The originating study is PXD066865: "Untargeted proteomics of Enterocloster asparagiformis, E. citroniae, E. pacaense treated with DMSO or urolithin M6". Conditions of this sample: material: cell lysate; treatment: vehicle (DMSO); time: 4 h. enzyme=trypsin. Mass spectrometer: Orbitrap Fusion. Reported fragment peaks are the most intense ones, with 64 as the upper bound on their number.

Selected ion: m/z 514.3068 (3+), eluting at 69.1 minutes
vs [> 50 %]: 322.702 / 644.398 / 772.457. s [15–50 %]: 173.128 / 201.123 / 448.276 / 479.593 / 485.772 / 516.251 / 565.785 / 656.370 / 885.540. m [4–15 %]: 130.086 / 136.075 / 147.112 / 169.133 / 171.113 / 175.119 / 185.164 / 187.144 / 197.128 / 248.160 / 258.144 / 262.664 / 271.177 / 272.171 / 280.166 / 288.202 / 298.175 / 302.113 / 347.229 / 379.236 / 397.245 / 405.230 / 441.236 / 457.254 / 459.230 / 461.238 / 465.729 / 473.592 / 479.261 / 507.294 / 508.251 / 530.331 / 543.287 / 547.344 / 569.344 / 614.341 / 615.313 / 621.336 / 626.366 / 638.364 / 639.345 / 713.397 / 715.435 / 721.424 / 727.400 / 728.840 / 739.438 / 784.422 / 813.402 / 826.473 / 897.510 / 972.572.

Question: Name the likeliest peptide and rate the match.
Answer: VKNNLSLGAPVTVTK
Certainty: firm

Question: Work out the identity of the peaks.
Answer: y6 = 644.40 | y6(2+) = 322.70 | y8 = 772.46 | int. LS-CO = 173.13 | y4 = 448.28 | int. LS = 201.12 | y9 = 885.54 | b6 = 656.37 | y1 = 147.11 | y7 = 715.44 | b6-H2O = 638.36 | b8 = 826.47 | int. PV-CO = 169.13 | y5 = 547.34 | b9 = 897.51 | y2 = 248.16 | y1-NH3 = 130.09 | int. PV = 197.13 | int. PVT-H2O = 280.17 | y10 = 972.57 | int. LG = 171.11 | int. PVTV = 397.25 | b6-NH3 = 639.35 | int. PVT = 298.18 | b5 = 569.34 | int. SLG = 258.14 | b8-NH3(2+) = 405.23 | y3 = 347.23 | y14(2+) = 721.42

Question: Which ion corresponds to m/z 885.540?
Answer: Assignment for m/z 885.540: y9, i.e. the last 9 residues (LGAPVTVTK), charge 1+.

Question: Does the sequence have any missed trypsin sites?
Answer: Missed sites: 1, after K2.